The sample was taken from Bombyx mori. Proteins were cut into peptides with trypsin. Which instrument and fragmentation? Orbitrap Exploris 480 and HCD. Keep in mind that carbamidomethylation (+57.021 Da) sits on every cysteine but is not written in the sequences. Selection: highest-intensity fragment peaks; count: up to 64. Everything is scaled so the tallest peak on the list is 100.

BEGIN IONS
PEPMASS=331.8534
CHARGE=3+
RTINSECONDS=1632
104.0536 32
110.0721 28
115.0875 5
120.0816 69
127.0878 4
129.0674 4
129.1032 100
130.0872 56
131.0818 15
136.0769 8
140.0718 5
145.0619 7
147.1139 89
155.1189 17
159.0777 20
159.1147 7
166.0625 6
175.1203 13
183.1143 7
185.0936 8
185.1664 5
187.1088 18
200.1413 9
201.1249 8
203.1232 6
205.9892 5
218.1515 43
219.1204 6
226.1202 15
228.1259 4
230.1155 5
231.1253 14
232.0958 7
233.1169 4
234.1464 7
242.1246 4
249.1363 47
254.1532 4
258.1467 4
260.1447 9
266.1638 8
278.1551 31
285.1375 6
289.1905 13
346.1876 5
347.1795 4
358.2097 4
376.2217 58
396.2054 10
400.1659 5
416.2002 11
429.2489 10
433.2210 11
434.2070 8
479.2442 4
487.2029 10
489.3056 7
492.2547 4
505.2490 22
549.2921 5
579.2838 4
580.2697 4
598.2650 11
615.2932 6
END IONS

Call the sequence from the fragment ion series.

The 3+ precursor at m/z 331.8534 corresponds to a neutral mass of 992.538 Da.

Start at 19.018 (water plus a proton) and follow the y series from the C-terminus:
y1 147.1139: +128.0961 = K
y2 218.1515: +71.0376 = A
y3 289.1905: +71.0390 = A
y4 376.2217: +87.0312 = S
y5 489.3056: +113.0839 = L/I
From the last y ion to the intact peptide (MH+): 504.24 = a gap of unknown composition

b ions read from the N-terminal end; the starting point is a proton (1.007):
b2 260.1447: +259.1374 = a gap consistent with K + M
b3 347.1795: +87.0348 = S
b4 434.2070: +87.0275 = S
b5 505.2490: +71.0420 = A

From these steps alone: <259.1374>SSALSAAK. Any L could be I.

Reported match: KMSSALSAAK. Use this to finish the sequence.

KM accounts for the 259.1374 gap (calc. 259.135).
The whole peptide comes to 992.532 Da, against 992.538 measured.

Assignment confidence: 99%
Fragment matches: imm. M = 104.05, y1-H2O = 129.10, y1-NH3 = 130.09, y1 = 147.11, y2-H2O = 200.14, y2-NH3 = 201.12, y2 = 218.15, internal-SAA = 230.12, b2 = 260.14, y3 = 289.19, b3 = 347.18, y4-H2O = 358.21, y4 = 376.22, b4-H2O = 416.20, b4 = 434.21, y5 = 489.31, b5 = 505.25